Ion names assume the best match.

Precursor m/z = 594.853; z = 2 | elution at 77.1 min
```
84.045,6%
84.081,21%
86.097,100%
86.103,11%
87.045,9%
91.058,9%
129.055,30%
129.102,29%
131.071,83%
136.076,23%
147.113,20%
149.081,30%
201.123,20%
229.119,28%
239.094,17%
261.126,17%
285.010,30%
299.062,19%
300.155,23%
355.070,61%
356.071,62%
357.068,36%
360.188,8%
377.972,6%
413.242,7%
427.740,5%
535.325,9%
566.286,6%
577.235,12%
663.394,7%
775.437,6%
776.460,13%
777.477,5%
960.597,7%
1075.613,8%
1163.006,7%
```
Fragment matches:
mz,ion
147.113,y1+
535.325,y4+
663.394,y5+
776.460,y6+
960.597,y8+
1075.613,y9+
229.119,b2+
300.155,b3+
413.242,b4+
129.102,y1-H2O+
201.123,a2+
84.045,Imm-Q-NH3
84.081,Imm-K-NH3
86.097,Imm-L/I
Putative peptide: IDAIIQFLQK (confidence 0.99)
Modified residues: none | Calculated mass: 1187.6914 Da | Intensity explained: 38% | Cleavages seen: 7 of 9 | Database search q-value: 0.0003 | Source protein: Uncharacterized protein (PF3D7_1413700, Q8ILV8) | Protein positions: 369-378 | Precursor neutral mass: 1187.691 Da

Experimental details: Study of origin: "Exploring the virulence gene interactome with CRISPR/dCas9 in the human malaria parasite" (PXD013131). Source organism: Plasmodium falciparum 3D7. Conditions of this sample: strain: 3D7. Protein cleavage by trypsin. Note that the data were acquired on Q Exactive HF-X with HCD fragmentation.